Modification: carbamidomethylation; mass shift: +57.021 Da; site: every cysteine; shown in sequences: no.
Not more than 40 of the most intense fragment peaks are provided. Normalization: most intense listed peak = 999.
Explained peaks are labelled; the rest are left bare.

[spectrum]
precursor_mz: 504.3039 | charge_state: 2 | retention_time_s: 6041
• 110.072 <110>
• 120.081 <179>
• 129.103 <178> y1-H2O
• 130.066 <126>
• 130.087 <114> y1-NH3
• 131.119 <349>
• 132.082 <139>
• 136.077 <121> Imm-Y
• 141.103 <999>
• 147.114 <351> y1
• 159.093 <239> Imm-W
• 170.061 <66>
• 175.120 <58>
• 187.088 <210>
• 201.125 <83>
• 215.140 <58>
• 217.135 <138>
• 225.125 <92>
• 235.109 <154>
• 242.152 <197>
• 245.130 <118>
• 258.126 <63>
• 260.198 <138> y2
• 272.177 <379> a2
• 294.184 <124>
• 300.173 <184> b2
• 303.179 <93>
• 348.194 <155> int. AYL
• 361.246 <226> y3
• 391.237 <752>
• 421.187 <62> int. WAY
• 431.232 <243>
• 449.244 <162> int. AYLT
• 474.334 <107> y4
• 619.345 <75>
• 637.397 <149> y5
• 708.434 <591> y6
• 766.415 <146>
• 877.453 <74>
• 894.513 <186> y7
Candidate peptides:
1. LWAYLTIK, 99%
PTMs: none; Intensity explained: 42%; Backbone bonds with an ion: 7 of 7; Measured neutral mass: 1006.593 Da; Residues the ladder does not order: none

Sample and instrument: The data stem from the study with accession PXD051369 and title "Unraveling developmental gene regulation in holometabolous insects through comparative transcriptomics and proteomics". organism=Bombyx mori. Experimental condition: material: whole animal; time: egg, freshly laid (white); stage: egg. Protease used: trypsin. Fragmentation: HCD; instrument: Orbitrap Exploris 480.